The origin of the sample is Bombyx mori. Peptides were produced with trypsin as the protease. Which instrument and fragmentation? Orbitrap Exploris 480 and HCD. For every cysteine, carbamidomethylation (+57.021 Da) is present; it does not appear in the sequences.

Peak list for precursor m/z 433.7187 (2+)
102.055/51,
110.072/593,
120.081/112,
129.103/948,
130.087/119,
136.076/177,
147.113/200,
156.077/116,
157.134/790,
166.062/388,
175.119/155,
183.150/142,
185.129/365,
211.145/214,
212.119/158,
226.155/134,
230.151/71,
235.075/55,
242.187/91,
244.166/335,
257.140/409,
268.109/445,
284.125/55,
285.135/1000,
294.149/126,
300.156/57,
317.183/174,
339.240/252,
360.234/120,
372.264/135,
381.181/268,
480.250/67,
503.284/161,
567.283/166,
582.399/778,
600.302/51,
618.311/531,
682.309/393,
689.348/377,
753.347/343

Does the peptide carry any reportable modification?
Yes, the following: oxidation on M7.

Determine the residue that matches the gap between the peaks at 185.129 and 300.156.
A residue mass of 115.027, that of aspartate (D), matches the observed gap of 115.027.

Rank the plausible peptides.
LADSVSM[Oxidation]K
Confidence: confident, 99%

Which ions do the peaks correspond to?
129.103: y1-H2O, 157.134: a2, 618.311: y6-CH4SO, 682.309: y6, 689.348: y7-CH4SO, 185.129: b2, 753.347: y7, 381.181: y3, 147.113: y1, 317.183: y3-CH4SO, 567.283: y5, 503.284: y5-CH4SO, 294.149: y2, 130.087: y1-NH3, 230.151: y2-CH4SO, 480.250: y4, 300.156: b3

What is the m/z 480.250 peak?
The identity of the m/z 480.250 peak is y4: the last 4 residues (VSMK), charge 1+.

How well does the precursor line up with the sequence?
m/z (calc) = 433.7180; error = +1.5 ppm.

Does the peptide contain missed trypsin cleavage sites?
No site was missed.